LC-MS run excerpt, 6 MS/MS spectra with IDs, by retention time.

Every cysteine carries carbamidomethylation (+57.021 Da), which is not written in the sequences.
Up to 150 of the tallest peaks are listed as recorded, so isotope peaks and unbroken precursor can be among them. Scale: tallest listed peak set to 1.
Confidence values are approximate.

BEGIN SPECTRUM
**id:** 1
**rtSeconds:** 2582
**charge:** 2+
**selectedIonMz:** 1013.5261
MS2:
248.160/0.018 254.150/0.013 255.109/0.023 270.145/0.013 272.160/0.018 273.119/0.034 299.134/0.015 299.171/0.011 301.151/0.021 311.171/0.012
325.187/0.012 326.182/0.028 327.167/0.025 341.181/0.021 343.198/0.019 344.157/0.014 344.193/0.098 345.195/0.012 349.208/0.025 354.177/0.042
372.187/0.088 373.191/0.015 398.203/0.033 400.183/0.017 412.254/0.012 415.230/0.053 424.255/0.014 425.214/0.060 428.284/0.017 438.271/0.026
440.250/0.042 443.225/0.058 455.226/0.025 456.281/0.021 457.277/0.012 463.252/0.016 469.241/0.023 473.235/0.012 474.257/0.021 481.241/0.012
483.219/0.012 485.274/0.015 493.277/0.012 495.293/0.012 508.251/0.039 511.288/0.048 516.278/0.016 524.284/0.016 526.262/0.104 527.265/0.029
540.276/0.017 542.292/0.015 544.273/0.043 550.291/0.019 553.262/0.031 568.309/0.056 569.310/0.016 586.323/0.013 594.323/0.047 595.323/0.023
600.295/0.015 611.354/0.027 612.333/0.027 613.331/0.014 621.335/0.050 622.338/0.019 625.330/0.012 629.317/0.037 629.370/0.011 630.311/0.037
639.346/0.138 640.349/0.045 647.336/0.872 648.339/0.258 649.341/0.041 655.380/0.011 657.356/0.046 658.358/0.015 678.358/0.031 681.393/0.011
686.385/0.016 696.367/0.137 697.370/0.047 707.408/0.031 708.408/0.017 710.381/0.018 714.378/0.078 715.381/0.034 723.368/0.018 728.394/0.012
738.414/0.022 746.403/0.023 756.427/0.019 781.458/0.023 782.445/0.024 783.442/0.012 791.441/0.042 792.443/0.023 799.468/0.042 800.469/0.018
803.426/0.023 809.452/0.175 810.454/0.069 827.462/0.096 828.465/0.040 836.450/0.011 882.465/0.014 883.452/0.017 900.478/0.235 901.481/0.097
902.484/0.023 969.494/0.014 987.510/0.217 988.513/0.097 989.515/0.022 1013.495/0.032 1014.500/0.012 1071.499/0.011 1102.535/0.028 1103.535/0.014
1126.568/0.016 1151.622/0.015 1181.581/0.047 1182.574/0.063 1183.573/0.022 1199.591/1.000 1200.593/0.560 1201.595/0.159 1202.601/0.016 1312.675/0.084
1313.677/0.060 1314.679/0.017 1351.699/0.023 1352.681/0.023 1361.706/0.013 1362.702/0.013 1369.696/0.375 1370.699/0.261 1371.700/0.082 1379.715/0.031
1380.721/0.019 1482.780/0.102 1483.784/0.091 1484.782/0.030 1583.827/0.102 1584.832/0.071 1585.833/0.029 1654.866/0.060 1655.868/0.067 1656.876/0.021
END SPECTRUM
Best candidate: AGSGVATLGLPDSPGVPSNTTK (prob. 99%)
Explained intensity: 85%; Protein: Glutamate-1-semialdehyde 2,1-aminomutase (hemL, Q55665); Measured neutral mass: 2025.038 Da; Stretches of unproven order: A1-G4, P17-S18, T21-K22
Marked peaks: 248.160 (y2); 254.150 (int. PGV); 255.109 (b4-H2O); 272.160 (int. VAT); 273.119 (b4); 299.134 (int. PSN); 301.151 (int. GSGV); 341.181 (int. SPGV); 343.198 (int. ATLG); 344.193 (a5); 345.195 (a5 isotope); 349.208 (y3); 354.177 (b5-H2O); 372.187 (b5); 373.191 (b5 isotope); 398.203 (int. VPSN); 400.183 (int. PSNT); 415.230 (a6); 425.214 (b6-H2O); 443.225 (b6); 463.252 (y4); 516.278 (a7); 526.262 (b7-H2O); 527.265 (b7-H2O isotope); 544.273 (b7); 553.262 (int. PDSPGV); 600.295 (y12++); 630.311 (y6-NH3); 639.346 (b8-H2O); 640.349 (b8-H2O isotope); 647.336 (y6); 648.339 (y6 isotope); 649.341 (y6 2nd isotope); 657.356 (b8); 658.358 (b8 isotope); 686.385 (a9); 696.367 (b9-H2O); 697.370 (b9-H2O isotope); 714.378 (b9); 715.381 (b9 isotope); 728.394 (y7-H2O); 746.403 (y7); 799.468 (a10); 800.469 (a10 isotope); 803.426 (y8); 809.452 (b10-H2O); 810.454 (b10-H2O isotope); 827.462 (b10); 828.465 (b10 isotope); 882.465 (y9-H2O); 883.452 (y9-NH3); 900.478 (y9); 901.481 (y9 isotope); 902.484 (y9 2nd isotope); 969.494 (y10-H2O); 987.510 (y10); 988.513 (y10 isotope); 989.515 (y10 2nd isotope); 1102.535 (y11); 1103.535 (y11 isotope); 1126.568 (b13); 1181.581 (y12-H2O); 1182.574 (y12-NH3); 1183.573 (y12-NH3 isotope); 1199.591 (y12); 1200.593 (y12 isotope); 1201.595 (y12 2nd isotope); 1202.601 (y12 3rd isotope); 1312.675 (y13); 1313.677 (y13 isotope); 1314.679 (y13 2nd isotope); 1352.681 (y14-NH3); 1361.706 (b16-H2O); 1362.702 (b16-H2O isotope); 1369.696 (y14); 1370.699 (y14 isotope); 1371.700 (y14 2nd isotope); 1379.715 (b16); 1380.721 (b16 isotope); 1482.780 (y15); 1483.784 (y15 isotope); 1484.782 (y15 2nd isotope); 1583.827 (y16); 1584.832 (y16 isotope); 1585.833 (y16 2nd isotope); 1654.866 (y17); 1655.868 (y17 isotope); 1656.876 (y17 2nd isotope)

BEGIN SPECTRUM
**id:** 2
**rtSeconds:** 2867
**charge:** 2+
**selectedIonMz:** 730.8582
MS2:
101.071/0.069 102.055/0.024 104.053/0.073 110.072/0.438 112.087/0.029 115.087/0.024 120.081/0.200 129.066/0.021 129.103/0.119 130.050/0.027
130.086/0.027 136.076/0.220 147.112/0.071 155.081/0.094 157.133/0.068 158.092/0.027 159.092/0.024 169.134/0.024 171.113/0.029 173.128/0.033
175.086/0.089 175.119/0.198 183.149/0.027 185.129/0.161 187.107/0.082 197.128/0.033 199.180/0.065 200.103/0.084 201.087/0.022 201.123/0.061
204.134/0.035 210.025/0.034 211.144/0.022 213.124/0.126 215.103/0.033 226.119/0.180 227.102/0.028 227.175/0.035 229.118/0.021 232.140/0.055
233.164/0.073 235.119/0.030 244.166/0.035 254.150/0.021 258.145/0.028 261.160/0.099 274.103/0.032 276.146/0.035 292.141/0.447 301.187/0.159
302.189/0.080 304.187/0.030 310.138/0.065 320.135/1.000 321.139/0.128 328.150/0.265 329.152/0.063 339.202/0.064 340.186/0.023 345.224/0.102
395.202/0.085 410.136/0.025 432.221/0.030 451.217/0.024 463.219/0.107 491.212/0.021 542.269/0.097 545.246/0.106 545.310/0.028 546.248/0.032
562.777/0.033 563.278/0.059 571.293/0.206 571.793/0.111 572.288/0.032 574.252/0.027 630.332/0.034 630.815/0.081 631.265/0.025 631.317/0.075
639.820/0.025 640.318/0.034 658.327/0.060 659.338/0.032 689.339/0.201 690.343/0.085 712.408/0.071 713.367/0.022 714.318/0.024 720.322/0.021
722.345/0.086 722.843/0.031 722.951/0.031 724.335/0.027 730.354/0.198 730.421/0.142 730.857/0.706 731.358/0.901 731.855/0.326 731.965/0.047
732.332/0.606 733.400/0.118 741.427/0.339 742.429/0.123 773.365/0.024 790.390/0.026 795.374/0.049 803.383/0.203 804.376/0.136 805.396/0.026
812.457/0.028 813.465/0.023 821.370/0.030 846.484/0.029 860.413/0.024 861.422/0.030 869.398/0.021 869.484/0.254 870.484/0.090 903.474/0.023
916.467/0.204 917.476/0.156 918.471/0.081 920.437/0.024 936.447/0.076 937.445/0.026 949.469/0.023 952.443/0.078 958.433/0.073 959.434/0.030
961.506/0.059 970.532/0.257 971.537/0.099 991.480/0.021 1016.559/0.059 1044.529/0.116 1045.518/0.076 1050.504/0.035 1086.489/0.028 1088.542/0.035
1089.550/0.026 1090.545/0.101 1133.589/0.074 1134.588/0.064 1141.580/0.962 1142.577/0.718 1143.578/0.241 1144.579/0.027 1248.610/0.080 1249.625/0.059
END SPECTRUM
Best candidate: [-17.0265]-QAHPQINFFYGR (prob. 99%)
Explained intensity: 56%; Protein: Sirohydrochlorin cobaltochelatase (cbiX, Q55451); Measured neutral mass: 1459.702 Da; Stretches of unproven order: Q1-A2
Marked peaks: 101.071 (imm Q); 110.072 (imm H); 112.087 (imm R-NH3); 120.081 (imm F); 136.076 (imm Y); 155.081 (a2); 158.092 (y1-NH3); 175.119 (y1); 226.119 (int. PQ); 232.140 (y2); 235.119 (int. HP); 292.141 (a3); 320.135 (b3); 321.139 (b3 isotope); 339.202 (int. PQI); 395.202 (y3); 451.217 (b8-H2O++); 542.269 (y4); 545.246 (b5); 546.248 (b5 isotope); 562.777 (y9-NH3++); 571.293 (y9++); 571.793 (y9++ isotope); 630.332 (a6); 639.820 (y10++); 640.318 (b6-H2O); 658.327 (b6); 689.339 (y5); 690.343 (y5 isotope); 722.345 (parent-NH3++); 722.843 (parent-NH3++ isotope); 730.857 (parent++); 731.358 (parent++ isotope); 731.855 (parent++ 2nd isotope); 803.383 (y6); 916.467 (y7); 917.476 (y7 isotope); 918.471 (y7 2nd isotope); 1044.529 (y8); 1141.580 (y9); 1142.577 (y9 isotope); 1143.578 (y9 2nd isotope); 1144.579 (y9 3rd isotope)
Looks chimeric with: LIFQYASFNNSR (2+, m/z 730.37): 227.175 (b2); 724.335 (y6); 795.374 (y7); 958.433 (y8); 1086.489 (y9)

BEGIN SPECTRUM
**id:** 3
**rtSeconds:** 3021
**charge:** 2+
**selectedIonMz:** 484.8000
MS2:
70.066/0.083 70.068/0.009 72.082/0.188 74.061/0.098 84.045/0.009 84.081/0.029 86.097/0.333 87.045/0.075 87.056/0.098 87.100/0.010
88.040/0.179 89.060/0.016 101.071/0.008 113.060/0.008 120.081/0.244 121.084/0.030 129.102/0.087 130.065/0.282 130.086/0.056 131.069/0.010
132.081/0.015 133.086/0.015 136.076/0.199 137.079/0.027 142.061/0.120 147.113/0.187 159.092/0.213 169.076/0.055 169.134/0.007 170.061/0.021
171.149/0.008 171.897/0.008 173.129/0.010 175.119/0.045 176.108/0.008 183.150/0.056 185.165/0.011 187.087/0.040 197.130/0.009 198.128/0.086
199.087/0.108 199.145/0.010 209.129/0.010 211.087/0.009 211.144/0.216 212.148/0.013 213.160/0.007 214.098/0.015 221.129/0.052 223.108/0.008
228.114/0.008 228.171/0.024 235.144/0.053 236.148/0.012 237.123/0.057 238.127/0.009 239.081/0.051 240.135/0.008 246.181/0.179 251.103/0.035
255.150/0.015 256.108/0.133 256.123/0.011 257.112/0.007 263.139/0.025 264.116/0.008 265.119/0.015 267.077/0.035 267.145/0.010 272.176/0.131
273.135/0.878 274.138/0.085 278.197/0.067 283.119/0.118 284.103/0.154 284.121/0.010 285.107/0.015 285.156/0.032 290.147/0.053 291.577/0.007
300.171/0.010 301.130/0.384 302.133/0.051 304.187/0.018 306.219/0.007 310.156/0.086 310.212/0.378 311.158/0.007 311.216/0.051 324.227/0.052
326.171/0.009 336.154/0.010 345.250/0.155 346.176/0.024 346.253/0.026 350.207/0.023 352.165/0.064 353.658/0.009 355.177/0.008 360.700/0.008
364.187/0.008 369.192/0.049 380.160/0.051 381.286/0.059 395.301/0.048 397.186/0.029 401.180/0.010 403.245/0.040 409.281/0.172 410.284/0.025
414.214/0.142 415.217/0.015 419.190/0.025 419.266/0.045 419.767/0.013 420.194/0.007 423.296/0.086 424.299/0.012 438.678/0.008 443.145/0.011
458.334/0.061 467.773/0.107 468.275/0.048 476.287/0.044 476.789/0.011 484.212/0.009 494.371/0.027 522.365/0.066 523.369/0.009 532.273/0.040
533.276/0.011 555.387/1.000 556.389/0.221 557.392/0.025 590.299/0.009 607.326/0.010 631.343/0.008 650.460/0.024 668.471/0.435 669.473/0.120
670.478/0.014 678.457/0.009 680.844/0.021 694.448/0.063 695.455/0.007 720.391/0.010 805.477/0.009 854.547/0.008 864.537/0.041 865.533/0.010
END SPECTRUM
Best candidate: NWIPLVVK (prob. 99%)
Explained intensity: 66%; Protein: Slr0106 protein (slr0106, Q55877); Measured neutral mass: 967.585 Da; Stretches of unproven order: none
Marked peaks: 70.066 (imm P); 72.082 (imm V); 84.081 (imm K-NH3); 86.097 (imm L/I); 87.056 (a1); 87.100 (imm L/I isotope); 129.102 (y1-H2O); 130.086 (y1-NH3); 147.113 (y1); 159.092 (imm W); 171.149 (int. VV-CO); 183.150 (int. IP-CO); 185.165 (int. LV-CO); 199.145 (int. VV); 211.144 (int. IP); 212.148 (int. IP isotope); 213.160 (int. LV); 228.171 (y2-H2O); 246.181 (y2); 272.176 (int. WI-CO); 273.135 (a2); 274.138 (a2 isotope); 278.197 (y5++); 283.119 (b2-H2O); 284.103 (b2-NH3); 284.121 (b2-H2O isotope); 285.107 (b2-NH3 isotope); 300.171 (int. WI); 301.130 (b2); 302.133 (b2 isotope); 310.212 (int. PLV); 311.216 (int. PLV isotope); 324.227 (int. IPL); 345.250 (y3); 346.253 (y3 isotope); 397.186 (b3-NH3); 409.281 (int. PLVV); 410.284 (int. PLVV isotope); 414.214 (b3); 415.217 (b3 isotope); 419.266 (y7-NH3++); 419.767 (y7-NH3++ isotope); 423.296 (int. IPLV); 424.299 (int. IPLV isotope); 458.334 (y4); 476.287 (parent-NH3++); 476.789 (parent-NH3++ isotope); 555.387 (y5); 556.389 (y5 isotope); 557.392 (y5 2nd isotope); 607.326 (b5-NH3); 668.471 (y6); 669.473 (y6 isotope); 670.478 (y6 2nd isotope); 854.547 (y7)

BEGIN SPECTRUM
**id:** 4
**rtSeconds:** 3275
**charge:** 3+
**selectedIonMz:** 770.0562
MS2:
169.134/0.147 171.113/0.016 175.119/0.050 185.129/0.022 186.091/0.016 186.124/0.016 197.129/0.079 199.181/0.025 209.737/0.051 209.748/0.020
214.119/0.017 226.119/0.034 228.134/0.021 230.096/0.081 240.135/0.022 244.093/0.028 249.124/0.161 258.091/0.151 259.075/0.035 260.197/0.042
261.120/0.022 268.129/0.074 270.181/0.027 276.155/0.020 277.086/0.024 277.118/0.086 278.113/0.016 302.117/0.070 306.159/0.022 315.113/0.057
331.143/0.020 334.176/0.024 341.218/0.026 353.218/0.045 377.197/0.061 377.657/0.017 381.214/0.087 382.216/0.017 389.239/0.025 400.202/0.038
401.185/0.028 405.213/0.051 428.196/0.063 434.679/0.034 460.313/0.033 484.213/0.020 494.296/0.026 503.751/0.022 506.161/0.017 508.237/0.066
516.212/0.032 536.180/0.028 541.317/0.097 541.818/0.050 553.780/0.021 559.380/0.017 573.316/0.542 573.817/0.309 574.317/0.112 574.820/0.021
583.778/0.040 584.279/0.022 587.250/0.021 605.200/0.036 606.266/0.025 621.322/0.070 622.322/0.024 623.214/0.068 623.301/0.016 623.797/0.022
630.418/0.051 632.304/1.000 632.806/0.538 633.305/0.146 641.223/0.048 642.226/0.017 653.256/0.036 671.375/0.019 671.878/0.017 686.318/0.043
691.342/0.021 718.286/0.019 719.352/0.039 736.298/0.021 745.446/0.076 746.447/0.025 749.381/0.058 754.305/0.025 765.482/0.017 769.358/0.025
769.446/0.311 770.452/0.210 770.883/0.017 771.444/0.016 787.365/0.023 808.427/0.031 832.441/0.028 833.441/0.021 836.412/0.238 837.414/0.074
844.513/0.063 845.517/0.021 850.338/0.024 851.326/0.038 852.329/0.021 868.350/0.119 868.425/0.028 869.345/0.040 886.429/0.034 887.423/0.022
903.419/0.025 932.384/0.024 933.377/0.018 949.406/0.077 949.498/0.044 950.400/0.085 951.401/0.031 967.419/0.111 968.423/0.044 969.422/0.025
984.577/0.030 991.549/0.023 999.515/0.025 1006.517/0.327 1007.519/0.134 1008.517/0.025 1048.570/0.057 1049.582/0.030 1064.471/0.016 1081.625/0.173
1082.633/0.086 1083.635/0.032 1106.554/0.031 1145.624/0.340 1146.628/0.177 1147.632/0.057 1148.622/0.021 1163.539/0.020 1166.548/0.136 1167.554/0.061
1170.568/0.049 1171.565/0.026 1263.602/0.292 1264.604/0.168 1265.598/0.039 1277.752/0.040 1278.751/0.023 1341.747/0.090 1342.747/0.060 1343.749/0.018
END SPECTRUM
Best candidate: EM[+15.9949]YNSLNVPVPGM[+15.9949]VDAVTVLK (prob. 99%)
Explained intensity: 36%; Protein: Allophycocyanin subunit alpha-B (apcD, P72870); Measured neutral mass: 2307.147 Da; Stretches of unproven order: E1-M2, Y3-S5, T18-V19, L20-K21
Marked peaks: 259.075 (b2-H2O); 260.197 (y2); 277.086 (b2); 302.117 (int. PGM[+15.9949]); 401.185 (int. VPGM[+15.9949]); 460.313 (y4); 516.212 (int. PGM[+15.9949]VD); 536.180 (b4-H2O); 541.317 (y11-CH4SO++); 541.818 (y11-CH4SO++ isotope); 559.380 (y5); 573.316 (y11++); 573.817 (y11++ isotope); 574.317 (y11++ 2nd isotope); 574.820 (y11++ 3rd isotope); 587.250 (int. PGM[+15.9949]VDA); 623.214 (b5-H2O); 630.418 (y6); 641.223 (b5); 642.226 (b5 isotope); 671.375 (y13++); 671.878 (y13++ isotope); 736.298 (b6-H2O); 745.446 (y7); 746.447 (y7 isotope); 754.305 (b6); 844.513 (y8); 845.517 (y8 isotope); 850.338 (b7-H2O); 851.326 (b7-NH3); 852.329 (b7-NH3 isotope); 868.350 (b7); 903.419 (b8-CH4SO); 949.406 (b8-H2O); 950.400 (b8-NH3); 951.401 (b8-NH3 isotope); 967.419 (b8); 968.423 (b8 isotope); 969.422 (b8 2nd isotope); 984.577 (y10-CH4SO); 991.549 (y9); 1048.570 (y10); 1049.582 (y10 isotope); 1064.471 (b9); 1081.625 (y11-CH4SO); 1082.633 (y11-CH4SO isotope); 1083.635 (y11-CH4SO 2nd isotope); 1145.624 (y11); 1146.628 (y11 isotope); 1147.632 (y11 2nd isotope); 1163.539 (b10); 1277.752 (y13-CH4SO); 1278.751 (y13-CH4SO isotope); 1341.747 (y13); 1342.747 (y13 isotope); 1343.749 (y13 2nd isotope)
Looks chimeric with: FEPCGLSQLMAMR (2+, m/z 770.36): 175.119 (y1); 277.118 (b2); 306.159 (y2); 377.197 (y3); 508.237 (y4); 621.322 (y5); 749.381 (y6); 836.412 (y7); 949.498 (y8); 1006.517 (y9); 1166.548 (y10); 1263.602 (y11)

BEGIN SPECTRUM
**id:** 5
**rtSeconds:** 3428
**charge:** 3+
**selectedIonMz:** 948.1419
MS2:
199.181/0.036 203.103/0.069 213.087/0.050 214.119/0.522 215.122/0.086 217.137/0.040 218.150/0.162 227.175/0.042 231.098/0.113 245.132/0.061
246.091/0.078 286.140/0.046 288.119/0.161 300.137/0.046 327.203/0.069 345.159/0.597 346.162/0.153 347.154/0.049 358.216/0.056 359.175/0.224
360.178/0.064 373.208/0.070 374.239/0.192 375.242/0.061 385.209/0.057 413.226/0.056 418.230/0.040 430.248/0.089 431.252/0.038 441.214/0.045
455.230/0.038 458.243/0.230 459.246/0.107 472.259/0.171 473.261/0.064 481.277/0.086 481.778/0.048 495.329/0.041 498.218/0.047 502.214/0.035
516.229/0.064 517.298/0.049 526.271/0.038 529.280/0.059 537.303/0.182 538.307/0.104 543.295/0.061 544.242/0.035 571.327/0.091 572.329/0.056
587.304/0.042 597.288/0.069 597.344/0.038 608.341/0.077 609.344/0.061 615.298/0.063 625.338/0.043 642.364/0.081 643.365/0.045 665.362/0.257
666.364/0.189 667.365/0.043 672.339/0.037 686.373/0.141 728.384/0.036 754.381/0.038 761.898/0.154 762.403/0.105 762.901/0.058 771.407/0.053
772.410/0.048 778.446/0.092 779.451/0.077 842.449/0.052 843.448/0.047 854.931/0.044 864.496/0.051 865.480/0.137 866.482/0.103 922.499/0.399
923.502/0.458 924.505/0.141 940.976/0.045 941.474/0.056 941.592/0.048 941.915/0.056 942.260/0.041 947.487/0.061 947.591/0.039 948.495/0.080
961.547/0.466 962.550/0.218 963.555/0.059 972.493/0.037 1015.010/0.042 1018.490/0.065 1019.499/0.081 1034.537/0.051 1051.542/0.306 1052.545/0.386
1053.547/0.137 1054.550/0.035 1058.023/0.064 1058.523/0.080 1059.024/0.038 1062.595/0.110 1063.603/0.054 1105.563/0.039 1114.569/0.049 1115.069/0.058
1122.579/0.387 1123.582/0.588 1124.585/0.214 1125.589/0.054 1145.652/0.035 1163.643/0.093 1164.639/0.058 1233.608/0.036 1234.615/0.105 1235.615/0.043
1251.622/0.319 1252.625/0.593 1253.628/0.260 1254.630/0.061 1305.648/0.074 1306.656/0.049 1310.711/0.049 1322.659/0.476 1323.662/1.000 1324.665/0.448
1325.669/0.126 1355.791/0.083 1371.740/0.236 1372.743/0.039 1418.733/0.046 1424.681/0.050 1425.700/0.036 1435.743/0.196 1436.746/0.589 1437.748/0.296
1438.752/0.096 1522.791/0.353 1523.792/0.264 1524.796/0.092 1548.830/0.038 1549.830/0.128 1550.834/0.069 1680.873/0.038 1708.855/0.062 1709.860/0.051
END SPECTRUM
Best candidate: TEGIDVLSFTAGEPDFTTPPHIVEAAK (prob. 99%)
Explained intensity: 20%; Protein: Aspartate aminotransferase (aspC, Q55128); Measured neutral mass: 2841.404 Da; Stretches of unproven order: T1-E2, I4-D5, S8-F9, T10-A11, G12-E13, P14-D15, P20-I22, E24-A25, A26-K27
Marked peaks: 203.103 (a2); 213.087 (b2-H2O); 218.150 (y2); 231.098 (b2); 288.119 (b3); 418.230 (y4); 481.277 (y9++); 481.778 (y9++ isotope); 498.218 (b5-H2O); 516.229 (b5); 517.298 (y5); 587.304 (a6); 597.288 (b6-H2O); 615.298 (b6); 728.384 (b7); 761.898 (y14++); 762.403 (y14++ isotope); 762.901 (y14++ 2nd isotope); 854.931 (y16++); 864.496 (y8); 940.976 (y18++); 941.474 (y18++ isotope); 961.547 (y9); 962.550 (y9 isotope); 963.555 (y9 2nd isotope); 1058.023 (y20++); 1058.523 (y20++ isotope); 1059.024 (y20++ 2nd isotope); 1062.595 (y10); 1063.603 (y10 isotope); 1105.563 (y21-H2O++); 1114.569 (y21++); 1115.069 (y21++ isotope); 1163.643 (y11); 1164.639 (y11 isotope); 1310.711 (y12); 1522.791 (y14); 1523.792 (y14 isotope); 1524.796 (y14 2nd isotope); 1708.855 (y16); 1709.860 (y16 isotope)
Looks chimeric with: VNMLLAEAEGSLGAYGVAK (2+, m/z 946.99): 214.119 (b2); 345.159 (b3); 374.239 (y4); 458.243 (b4); 537.303 (y5); 571.327 (b5); 608.341 (y6); 642.364 (b6); 665.362 (y7); 771.407 (b7); 778.446 (y8); 842.449 (b8); 865.480 (y9); 922.499 (y10); 1051.542 (y11); 1122.579 (y12); 1251.622 (y13); 1322.659 (y14); 1435.743 (y15); 1548.830 (y16)

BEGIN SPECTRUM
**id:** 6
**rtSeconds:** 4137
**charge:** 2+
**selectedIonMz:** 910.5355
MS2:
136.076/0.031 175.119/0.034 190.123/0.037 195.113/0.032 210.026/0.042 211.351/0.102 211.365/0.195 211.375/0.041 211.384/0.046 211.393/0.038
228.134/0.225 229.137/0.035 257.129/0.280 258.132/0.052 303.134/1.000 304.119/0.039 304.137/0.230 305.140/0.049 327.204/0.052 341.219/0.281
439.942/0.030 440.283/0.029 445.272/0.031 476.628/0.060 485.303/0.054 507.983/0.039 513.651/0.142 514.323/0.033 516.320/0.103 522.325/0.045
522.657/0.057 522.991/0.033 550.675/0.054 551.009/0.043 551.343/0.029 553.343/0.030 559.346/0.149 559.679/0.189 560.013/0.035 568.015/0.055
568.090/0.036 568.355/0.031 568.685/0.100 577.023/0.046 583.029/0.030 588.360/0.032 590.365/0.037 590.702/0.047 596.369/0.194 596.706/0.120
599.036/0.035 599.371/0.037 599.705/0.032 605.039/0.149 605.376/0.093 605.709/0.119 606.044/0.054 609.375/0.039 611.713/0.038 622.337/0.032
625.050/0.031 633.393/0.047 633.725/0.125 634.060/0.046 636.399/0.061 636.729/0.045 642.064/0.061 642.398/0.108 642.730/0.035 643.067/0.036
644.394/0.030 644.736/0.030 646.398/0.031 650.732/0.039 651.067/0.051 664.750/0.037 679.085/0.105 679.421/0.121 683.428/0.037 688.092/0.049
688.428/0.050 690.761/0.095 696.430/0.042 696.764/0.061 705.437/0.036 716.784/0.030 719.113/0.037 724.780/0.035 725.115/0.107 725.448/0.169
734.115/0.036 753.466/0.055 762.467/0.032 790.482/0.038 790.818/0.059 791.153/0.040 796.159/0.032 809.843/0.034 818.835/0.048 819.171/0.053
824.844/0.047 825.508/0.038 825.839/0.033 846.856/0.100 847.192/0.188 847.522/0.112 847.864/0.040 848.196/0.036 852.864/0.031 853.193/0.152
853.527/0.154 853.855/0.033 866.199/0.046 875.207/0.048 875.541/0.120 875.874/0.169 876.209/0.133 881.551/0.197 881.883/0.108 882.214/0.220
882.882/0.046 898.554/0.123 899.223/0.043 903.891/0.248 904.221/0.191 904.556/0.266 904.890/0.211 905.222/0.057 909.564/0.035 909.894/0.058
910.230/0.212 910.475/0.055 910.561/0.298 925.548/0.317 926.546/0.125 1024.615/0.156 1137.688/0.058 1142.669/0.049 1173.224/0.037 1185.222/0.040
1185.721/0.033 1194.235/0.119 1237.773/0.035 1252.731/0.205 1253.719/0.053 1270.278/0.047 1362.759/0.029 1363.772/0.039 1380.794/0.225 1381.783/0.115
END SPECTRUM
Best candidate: INLVQDLVPILEQVAR (prob. 90%)
Explained intensity: 12%; Protein: Chaperonin GroEL 1 (groEL1, Q05972); Measured neutral mass: 1819.056 Da; Stretches of unproven order: I1-N2, D6-L7, P9-A15
Marked peaks: 175.119 (y1); 228.134 (b2); 229.137 (b2 isotope); 341.219 (b3); 440.283 (b4); 925.548 (y8); 926.546 (y8 isotope); 1024.615 (y9); 1252.731 (y11); 1380.794 (y12)

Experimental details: Origin (species): Synechocystis sp. PCC 6803 substr. GT-I. Sample details: strain: PCC 6803 substrain GT-I; material: cells; medium: BG-11; setting: turbidostat photobioreactor, artificial day-night light regime, 7% CO2. enzyme=trypsin. The instrument was Q Exactive HF, and the fragmentation method was HCD.